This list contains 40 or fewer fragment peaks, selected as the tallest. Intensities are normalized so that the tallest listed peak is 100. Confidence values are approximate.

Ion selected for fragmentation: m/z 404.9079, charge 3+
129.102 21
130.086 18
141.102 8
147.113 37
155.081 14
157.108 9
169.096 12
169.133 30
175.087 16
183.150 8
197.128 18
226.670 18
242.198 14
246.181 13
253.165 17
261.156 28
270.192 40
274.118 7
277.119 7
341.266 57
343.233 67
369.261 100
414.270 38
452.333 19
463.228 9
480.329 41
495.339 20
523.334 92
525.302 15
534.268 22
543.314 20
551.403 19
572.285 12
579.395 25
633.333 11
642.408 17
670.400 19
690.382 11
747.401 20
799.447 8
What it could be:
  RLVPGFEAPVK (confidence 99%)
PTMs: none
Theoretical neutral mass: 1211.7026 Da
Explained intensity: 75%
Source protein: Glutamine synthetase (glnA, Q1LLN5)
Residues: 324-334
Organism: Cupriavidus metallidurans
Residues the ladder does not order: R1-L2
Peaks accounted for: 147.113 [y1], 246.181 [y2], 343.233 [y3], 414.270 [y4], 543.314 [y5], 690.382 [y6], 747.401 [y7], 270.192 [b2], 369.261 [b3], 523.334 [b5], 670.400 [b6], 799.447 [b7], 129.102 [y1-H2O], 130.086 [y1-NH3], 525.302 [y5-H2O], 253.165 [b2-NH3], 242.198 [a2], 341.266 [a3], 495.339 [a5], 642.408 [a6], 141.102 [internal-AP-CO], 155.081 [internal-PG], 169.096 [internal-AP], 169.133 [internal-VP-CO], 197.128 [internal-VP], 277.119 [internal-FE]

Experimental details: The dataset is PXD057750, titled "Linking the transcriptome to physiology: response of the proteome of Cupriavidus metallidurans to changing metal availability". Derived from Cupriavidus metallidurans CH34. Conditions of this sample: medium: Tris-buffered mineral salt medium with sodium gluconate. The sample was digested using trypsin. The peptide ions were fragmented by HCD; the mass spectrometer was Orbitrap Exploris 480.